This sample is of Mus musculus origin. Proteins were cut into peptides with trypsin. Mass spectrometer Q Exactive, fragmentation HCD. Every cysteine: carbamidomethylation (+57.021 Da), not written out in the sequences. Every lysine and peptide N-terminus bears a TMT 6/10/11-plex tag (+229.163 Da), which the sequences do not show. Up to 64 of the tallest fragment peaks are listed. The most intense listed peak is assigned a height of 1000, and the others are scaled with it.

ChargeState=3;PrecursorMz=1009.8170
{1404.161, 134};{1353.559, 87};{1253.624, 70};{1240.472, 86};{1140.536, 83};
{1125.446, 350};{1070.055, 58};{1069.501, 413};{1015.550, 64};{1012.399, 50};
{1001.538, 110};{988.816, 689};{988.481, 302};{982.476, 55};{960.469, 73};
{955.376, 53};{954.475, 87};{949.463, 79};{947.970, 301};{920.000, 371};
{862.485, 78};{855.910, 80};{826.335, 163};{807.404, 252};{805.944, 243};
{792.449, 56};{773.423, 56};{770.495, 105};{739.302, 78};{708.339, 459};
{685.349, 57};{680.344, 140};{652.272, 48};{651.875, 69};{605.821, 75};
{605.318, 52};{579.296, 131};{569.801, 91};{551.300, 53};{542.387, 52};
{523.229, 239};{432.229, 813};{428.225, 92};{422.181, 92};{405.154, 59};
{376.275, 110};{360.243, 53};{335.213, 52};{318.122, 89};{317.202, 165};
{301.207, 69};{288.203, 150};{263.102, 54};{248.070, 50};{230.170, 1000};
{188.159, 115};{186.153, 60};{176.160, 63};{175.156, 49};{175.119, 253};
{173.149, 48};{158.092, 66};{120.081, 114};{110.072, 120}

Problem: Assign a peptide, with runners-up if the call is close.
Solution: SDFEVFDALKLDSM(ox)ESSETSCR
Estimated confidence: 99%
Next best: -

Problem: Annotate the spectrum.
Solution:
230.170: cleaved tag
432.229: b2
988.816: p-CH4SO^3 isotope
708.339: b4
1069.501: b7
920.000: b12^2
1125.446: y10-CH4SO
988.481: p-CH4SO^3
175.119: y1
807.404: b5
805.944: b10^2
523.229: y4
317.202: b1
826.335: y7
680.344: a4
579.296: b3
120.081: immonium F
422.181: y3
318.122: y2-NH3
954.475: b6
1353.559: y12-CH4SO
1240.472: y11-CH4SO
1140.536: b8
739.302: y6
862.485: b11^2
1253.624: b9
158.092: y1-NH3
405.154: y3-NH3
263.102: internal DF
551.300: a3
955.376: y8
542.387: internal ALK
248.070: internal SC
652.272: y5

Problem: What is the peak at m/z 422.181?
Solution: m/z 422.181 represents y3, namely the last 3 residues (SCR), charge 1+.